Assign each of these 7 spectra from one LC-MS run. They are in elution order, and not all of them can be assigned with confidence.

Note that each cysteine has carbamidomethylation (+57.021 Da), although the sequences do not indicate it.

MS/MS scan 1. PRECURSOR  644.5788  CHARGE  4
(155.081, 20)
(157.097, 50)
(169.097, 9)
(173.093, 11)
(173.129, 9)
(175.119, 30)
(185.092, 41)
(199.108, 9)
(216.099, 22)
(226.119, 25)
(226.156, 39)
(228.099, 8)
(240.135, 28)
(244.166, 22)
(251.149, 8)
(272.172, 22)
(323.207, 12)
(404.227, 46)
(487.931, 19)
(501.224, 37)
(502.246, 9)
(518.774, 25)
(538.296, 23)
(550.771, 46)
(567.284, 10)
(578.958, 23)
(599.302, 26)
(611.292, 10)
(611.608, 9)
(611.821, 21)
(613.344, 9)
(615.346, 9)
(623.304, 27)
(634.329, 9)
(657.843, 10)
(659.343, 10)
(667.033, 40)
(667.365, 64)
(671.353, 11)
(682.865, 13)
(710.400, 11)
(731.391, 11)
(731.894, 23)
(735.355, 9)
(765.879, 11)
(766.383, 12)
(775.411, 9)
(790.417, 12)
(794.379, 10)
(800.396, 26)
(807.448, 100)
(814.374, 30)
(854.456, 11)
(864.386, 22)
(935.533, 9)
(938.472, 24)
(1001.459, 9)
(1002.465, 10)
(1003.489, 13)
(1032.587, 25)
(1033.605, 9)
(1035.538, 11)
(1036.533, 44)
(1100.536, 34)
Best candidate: GSTTNDPPKQSPGSTSPKPPHTLSR with an M+1 precursor
Reliability: medium
Alternative assignments: GSTTN[+0.9840]DPPKQSPGSTSPKPPHTLSR (very low); GSTTNDPPKQ[+0.9840]SPGSTSPKPPHTLSR (very low)
Fragment assignments (top candidate): {"y1": 175.119, "b3-H2O": 228.099, "int(PPK)": 323.207, "y7 2+": 404.227, "y14 3+": 487.931, "int(PPKQS)": 538.296, "y5": 613.344, "y19 3+": 667.033, "y19 3+ 13C": 667.365, "y13 2+": 682.865, "y6": 710.400, "y14 2+": 731.391, "y14 2+ 13C": 731.894, "y15-NH3 2+": 766.383, "y7-NH3": 790.417, "y7": 807.448, "y8": 935.533, "y9": 1032.587, "b22 2+": 1100.536}

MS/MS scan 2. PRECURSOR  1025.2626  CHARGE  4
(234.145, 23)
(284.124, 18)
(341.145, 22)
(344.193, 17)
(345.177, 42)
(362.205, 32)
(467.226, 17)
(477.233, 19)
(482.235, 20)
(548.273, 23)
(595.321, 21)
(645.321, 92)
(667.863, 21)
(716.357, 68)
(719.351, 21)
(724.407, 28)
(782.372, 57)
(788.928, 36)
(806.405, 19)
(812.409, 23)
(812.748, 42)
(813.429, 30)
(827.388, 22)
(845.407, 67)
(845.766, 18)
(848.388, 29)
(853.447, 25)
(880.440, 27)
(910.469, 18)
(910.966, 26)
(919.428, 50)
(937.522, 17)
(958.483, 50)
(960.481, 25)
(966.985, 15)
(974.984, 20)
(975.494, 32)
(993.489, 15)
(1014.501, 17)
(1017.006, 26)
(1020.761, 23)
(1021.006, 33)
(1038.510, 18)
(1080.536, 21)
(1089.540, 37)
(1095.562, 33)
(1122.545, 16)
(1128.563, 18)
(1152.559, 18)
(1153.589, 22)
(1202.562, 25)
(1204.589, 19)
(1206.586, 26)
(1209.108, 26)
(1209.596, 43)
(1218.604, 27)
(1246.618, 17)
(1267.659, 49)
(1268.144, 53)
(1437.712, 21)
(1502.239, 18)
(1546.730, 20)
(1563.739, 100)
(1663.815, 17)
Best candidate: KSEHLSVRPQTALEENETQKEVPQDQHLEAPADQSK with an M+1 precursor
Reliability: fairly high
Alternative assignments: none
Molecular formula: C172H278N52O64
Monoisotopic mass: 4096.0097 Da
Matched intensity: 74%
Order taken from the database: K1-E3, S6-R8, P9-A12, T18-Q19, P23-D25, Q26-H27, S35-K36
Fragment assignments: {"y2": 234.145, "int(PAD)": 284.124, "int(PQD)": 341.145, "y3-H2O": 344.193, "b3": 345.177, "y3": 362.205, "int(SEHL)": 467.226, "y4": 477.233, "b4": 482.235, "y5": 548.273, "b5": 595.321, "y6": 645.321, "b12 2+": 667.863, "y7": 716.357, "int(PQDQHL)": 719.351, "b13 2+": 724.407, "y14 2+": 782.372, "b14 2+": 788.928, "b21 3+": 812.409, "b21 3+ 13C": 812.748, "y8-H2O": 827.388, "y8": 845.407, "b15 2+": 853.447, "b16 2+": 910.469, "b16 2+ 13C": 910.966, "b8": 937.522, "y9": 958.483, "y17 2+": 960.481, "b17 2+": 974.984, "b17 2+ 13C": 975.494, "b18-NH3 2+": 1017.006, "precursor-NH3 4+": 1020.761, "precursor-NH3 4+ 13C": 1021.006, "b19-H2O 2+": 1080.536, "b19 2+": 1089.540, "b20 2+": 1153.589, "y11-NH3": 1206.586, "b21-H2O 2+": 1209.108, "b21-NH3 2+": 1209.596, "b22 2+": 1267.659, "b25 2+": 1437.712, "y14-NH3": 1546.730, "y14": 1563.739}

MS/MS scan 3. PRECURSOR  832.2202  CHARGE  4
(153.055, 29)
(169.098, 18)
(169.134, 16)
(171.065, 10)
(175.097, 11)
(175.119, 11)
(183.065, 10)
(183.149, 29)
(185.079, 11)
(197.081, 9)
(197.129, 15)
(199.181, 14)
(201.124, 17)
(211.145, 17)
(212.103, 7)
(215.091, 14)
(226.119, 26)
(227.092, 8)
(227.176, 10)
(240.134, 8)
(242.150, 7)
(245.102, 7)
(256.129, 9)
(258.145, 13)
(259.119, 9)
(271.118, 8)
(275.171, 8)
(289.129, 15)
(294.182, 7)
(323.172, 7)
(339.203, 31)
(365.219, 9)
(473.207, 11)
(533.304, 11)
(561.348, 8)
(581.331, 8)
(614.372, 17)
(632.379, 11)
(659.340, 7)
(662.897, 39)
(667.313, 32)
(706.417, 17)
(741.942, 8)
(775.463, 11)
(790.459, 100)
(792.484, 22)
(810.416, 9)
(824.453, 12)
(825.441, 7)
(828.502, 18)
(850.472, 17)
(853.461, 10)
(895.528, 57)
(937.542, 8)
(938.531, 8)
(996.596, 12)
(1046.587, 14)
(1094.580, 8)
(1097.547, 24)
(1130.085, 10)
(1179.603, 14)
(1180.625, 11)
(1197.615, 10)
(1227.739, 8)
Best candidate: ILEGPQQSLSGSPLQPIPASPPPQIPPGLRPR with an M+1 precursor
Reliability: fairly high
Alternative assignments: none
Molecular formula: C150H246N42O43
Monoisotopic mass: 3323.8354 Da
Matched intensity: 42%
Order taken from the database: E3-S12, P13-Q15, P16-I17, P18-A19, P22-I25, P26-P31
Fragment assignments: {"y1": 175.119, "a2": 199.181, "b2": 227.176, "int(LSG-H2O)": 240.134, "int(PAS)": 256.129, "int(LSG)": 258.145, "int(PPQ)": 323.172, "int(PLQ)": 339.203, "int(IPPG)": 365.219, "y11 2+": 614.372, "y12 2+": 662.897, "y13 2+": 706.417, "y7-NH3": 775.463, "y15 2+": 790.459, "y7": 792.484, "y17 2+": 895.528, "b12-H2O": 1179.603, "b12": 1197.615, "y11": 1227.739}

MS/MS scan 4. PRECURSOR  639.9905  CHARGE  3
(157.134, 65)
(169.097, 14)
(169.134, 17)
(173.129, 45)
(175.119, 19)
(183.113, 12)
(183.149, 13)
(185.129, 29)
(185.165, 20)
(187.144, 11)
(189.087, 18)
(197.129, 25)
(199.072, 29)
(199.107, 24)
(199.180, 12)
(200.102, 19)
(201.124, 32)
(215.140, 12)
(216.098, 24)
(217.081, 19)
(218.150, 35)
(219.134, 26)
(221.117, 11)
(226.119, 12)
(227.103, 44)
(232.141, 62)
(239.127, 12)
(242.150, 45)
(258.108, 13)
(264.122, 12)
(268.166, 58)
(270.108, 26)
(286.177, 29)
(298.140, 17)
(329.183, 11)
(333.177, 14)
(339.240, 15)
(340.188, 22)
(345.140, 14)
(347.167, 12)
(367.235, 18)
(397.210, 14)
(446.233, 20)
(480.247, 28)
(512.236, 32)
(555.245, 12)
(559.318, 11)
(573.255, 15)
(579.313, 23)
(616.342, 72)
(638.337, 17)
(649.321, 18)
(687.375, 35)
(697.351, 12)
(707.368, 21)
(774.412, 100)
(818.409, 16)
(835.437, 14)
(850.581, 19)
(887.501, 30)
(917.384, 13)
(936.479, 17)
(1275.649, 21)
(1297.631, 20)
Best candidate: DTAEGVSQELISAGLVDGR with an M+1 precursor
Reliability: fairly high
Alternative assignments: none
Molecular formula: C79H133N23O32
Monoisotopic mass: 1915.9487 Da
Matched intensity: 39%
Order taken from the database: D1-T2, A3-V6, S7-E9
Fragment assignments: {"y1": 175.119, "a2": 189.087, "b2-H2O": 199.072, "int(SAG)": 216.098, "b2": 217.081, "y2": 232.141, "int(AGL)": 242.150, "int(AEG)": 258.108, "b3-H2O": 270.108, "int(ISAG)": 329.183, "int(SQE)": 345.140, "y3": 347.167, "y4": 446.233, "b6-H2O": 555.245, "y5": 559.318, "b6": 573.255, "y6": 616.342, "y7": 687.375, "y8": 774.412, "y9": 887.501, "b9": 917.384}

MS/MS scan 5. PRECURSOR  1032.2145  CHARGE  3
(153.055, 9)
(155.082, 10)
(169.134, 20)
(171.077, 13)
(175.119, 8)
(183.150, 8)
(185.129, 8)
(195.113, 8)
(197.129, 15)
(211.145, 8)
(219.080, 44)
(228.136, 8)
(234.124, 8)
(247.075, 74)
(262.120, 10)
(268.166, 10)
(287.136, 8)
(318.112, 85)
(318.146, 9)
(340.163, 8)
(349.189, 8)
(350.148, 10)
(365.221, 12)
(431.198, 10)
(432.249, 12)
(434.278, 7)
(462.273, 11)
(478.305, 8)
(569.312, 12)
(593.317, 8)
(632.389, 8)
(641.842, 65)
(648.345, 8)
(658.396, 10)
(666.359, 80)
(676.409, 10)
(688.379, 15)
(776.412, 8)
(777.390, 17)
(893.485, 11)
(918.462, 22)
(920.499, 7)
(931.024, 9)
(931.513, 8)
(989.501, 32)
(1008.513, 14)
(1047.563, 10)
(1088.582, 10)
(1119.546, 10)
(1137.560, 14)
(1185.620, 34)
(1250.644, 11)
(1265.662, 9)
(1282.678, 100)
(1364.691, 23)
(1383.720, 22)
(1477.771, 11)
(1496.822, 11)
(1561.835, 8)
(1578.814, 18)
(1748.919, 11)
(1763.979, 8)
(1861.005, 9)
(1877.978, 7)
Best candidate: NFSGTASTSLLGPPPGLLTPPVATELSQNAR with an M+1 precursor
Reliability: fairly high
Alternative assignments: none
Molecular formula: C136H221N37O45
Monoisotopic mass: 3092.6142 Da
Matched intensity: 39%
Order taken from the database: N1-F2, S3-P13, P15-L17, T24-E25, L26-A30
Fragment assignments: {"y1": 175.119, "a2": 234.124, "b2": 262.120, "int(LGP)": 268.166, "int(GPPP)": 349.189, "int(LGPP)": 365.221, "int(PPPGL)": 462.273, "int(PPGLL)": 478.305, "y11 2+": 593.317, "y12 2+": 641.842, "y6": 688.379, "y8": 918.462, "y18 2+": 931.024, "y9": 989.501, "y10": 1088.582, "b12-NH3": 1119.546, "y11": 1185.620, "y12-NH3": 1265.662, "y12": 1282.678, "y13": 1383.720, "y14": 1496.822, "y17": 1763.979, "y18": 1861.005}

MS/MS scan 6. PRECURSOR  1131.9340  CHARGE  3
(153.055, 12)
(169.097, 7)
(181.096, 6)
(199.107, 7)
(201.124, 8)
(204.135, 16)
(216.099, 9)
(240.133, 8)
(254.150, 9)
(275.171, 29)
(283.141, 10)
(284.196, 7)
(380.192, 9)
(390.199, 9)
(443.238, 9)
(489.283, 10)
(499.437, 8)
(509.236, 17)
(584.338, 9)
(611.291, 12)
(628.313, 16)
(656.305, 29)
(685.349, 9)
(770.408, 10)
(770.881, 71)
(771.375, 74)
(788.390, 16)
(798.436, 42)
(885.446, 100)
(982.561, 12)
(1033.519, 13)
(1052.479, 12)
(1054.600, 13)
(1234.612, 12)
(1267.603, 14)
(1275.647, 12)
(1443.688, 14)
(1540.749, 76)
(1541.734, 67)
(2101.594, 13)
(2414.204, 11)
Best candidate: LGLAEQSVLAALSQAVSLTPPGQEFPPAMVDAGK with an M+1 precursor
Reliability: fairly high
Alternative assignments: none
Molecular formula: C151H246N38O48S
Monoisotopic mass: 3391.7697 Da
Matched intensity: 67%
Order taken from the database: L1-L3, A4-V8, L9-A10, A11-T19, P21-F25, P27-V30, G33-K34
Fragment assignments: {"int(PA)": 169.097, "int(TP-H2O)": 181.096, "int(TP)": 199.107, "int(LS)": 201.124, "y2": 204.135, "int(QS)": 216.099, "y3": 275.171, "int(PGQ)": 283.141, "b3": 284.196, "int(PPGQ)": 380.192, "y4": 390.199, "int(PPGQE)": 509.236, "int(PPGQEF)": 656.305, "y15 2+": 770.881, "y8-NH3": 771.375, "y8": 788.390, "b8": 798.436, "y9": 885.446, "b10": 982.561, "y14": 1443.688, "y15": 1540.749}

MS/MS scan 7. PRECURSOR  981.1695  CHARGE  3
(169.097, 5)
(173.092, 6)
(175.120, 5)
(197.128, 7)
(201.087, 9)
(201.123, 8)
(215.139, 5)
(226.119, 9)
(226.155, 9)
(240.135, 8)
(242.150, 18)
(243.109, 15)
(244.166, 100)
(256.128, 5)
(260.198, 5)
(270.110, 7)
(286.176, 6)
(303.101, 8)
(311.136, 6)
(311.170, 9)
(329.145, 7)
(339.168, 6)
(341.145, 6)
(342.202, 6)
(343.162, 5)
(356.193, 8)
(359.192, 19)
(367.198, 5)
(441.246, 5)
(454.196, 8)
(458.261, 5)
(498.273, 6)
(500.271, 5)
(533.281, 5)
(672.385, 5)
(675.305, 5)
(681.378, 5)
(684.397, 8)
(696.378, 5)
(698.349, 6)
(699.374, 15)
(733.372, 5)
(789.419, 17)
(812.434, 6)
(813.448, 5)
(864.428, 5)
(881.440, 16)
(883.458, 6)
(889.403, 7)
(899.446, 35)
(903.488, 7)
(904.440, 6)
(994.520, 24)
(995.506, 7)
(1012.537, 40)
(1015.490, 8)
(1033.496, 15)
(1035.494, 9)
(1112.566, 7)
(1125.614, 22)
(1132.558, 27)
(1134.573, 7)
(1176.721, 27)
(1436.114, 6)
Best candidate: EAQKELEALIQNLDNVVEDSMLVDPK with an M+1 precursor
Reliability: medium
Alternative assignments: EAQKELEALIQN[+0.9840]LDNVVEDSMLVDPK (very low)
Fragment assignments (top candidate): {"a2": 173.092, "b2": 201.087, "y2-H2O": 226.155, "int(IQ)": 242.150, "int(QN)": 243.109, "y2": 244.166, "y5 2+": 286.176, "b3-H2O": 311.136, "b3": 329.145, "int(NLD)": 343.162, "int(IQN)": 356.193, "y3": 359.192, "y4": 458.261, "int(KELE)": 500.271, "b6": 699.374, "y7": 789.419, "b8-H2O": 881.440, "b8": 899.446, "y8": 904.440, "b9-H2O": 994.520, "b9-NH3": 995.506, "b9": 1012.537, "y9": 1033.496, "y20-H2O 2+": 1112.566, "b10": 1125.614, "y10": 1132.558}

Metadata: Species: Homo sapiens. Sample conditions: extract: multiplexed inhibitor bead enrichment, on-bead trypsin digestion; method: Q Exactive LC-MS/MS. The protease used was trypsin. MS/MS fragmentation: HCD.